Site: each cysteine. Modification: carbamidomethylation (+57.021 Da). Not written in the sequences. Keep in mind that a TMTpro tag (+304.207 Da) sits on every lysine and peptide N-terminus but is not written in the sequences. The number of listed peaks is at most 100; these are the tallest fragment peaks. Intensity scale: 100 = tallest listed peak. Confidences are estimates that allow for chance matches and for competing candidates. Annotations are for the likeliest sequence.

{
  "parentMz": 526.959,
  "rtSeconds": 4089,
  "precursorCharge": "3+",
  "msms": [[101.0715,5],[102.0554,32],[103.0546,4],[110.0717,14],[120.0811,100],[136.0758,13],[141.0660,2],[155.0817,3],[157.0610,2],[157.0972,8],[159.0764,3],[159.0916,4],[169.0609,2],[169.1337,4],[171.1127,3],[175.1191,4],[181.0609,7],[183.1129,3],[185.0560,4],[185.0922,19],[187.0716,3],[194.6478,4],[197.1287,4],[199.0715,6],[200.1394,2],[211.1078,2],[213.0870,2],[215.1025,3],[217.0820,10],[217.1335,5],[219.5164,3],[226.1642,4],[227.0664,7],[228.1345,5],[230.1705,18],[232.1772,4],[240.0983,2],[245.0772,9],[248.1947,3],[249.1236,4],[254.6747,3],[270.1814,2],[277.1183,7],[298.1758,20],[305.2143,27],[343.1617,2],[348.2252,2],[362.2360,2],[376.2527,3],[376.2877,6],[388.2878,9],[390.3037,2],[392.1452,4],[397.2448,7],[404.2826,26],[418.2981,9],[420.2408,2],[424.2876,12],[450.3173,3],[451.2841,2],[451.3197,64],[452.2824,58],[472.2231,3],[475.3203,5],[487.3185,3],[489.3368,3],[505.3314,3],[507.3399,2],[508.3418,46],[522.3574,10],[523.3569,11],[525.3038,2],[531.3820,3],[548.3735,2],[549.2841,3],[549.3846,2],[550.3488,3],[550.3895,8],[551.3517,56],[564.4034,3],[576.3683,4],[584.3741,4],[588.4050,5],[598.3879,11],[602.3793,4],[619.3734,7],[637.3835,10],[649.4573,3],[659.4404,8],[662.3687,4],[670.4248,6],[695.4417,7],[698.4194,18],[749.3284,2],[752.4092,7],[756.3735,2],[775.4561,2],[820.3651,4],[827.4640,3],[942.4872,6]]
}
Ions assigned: 451.3197 is y(1); 226.1642 is y(1)++; 508.3418 is y(2); 254.6747 is y(2)++; 637.3835 is y(3); 752.4092 is y(4); 452.2824 is b(1); 551.3517 is b(2); 698.4194 is b(3); 827.4640 is b(4); 942.4872 is b(5); 619.3734 is y(3)-H2O; 424.2876 is a(1); 523.3569 is a(2); 670.4248 is a(3); 159.0764 is internal EG-CO; 169.0609 is internal EG-H2O; 187.0716 is internal EG; 217.0820 is internal ED-CO; 227.0664 is internal ED-H2O; 245.0772 is internal ED; 249.1236 is internal FE-CO; 277.1183 is internal FE; 392.1452 is internal FED; 102.0554 is Imm-E; 120.0811 is Imm-F; 305.2143 is whole tag
Sequence: FVFEDEGK
Conf.: confident
Next best: none close
Molecular formula: C61[13C]14H113N11[15N]4O21
Share of listed intensity explained: 58%
Bond coverage: 7 of 7
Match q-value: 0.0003
Stretches of unproven order: none

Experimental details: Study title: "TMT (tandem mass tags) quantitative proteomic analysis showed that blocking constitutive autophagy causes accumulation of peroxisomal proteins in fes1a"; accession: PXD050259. The sample analysed here came from Arabidopsis thaliana. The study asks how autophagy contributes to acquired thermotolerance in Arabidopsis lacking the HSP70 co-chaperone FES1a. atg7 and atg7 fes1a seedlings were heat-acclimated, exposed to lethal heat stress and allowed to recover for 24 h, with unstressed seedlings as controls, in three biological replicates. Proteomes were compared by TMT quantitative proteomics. Conditions of this sample: material: seedlings; medium: MS solid medium. Enzymatic digestion was performed using trypsin. Mass spectrometer: Q Exactive HF. Fragmentation method: HCD.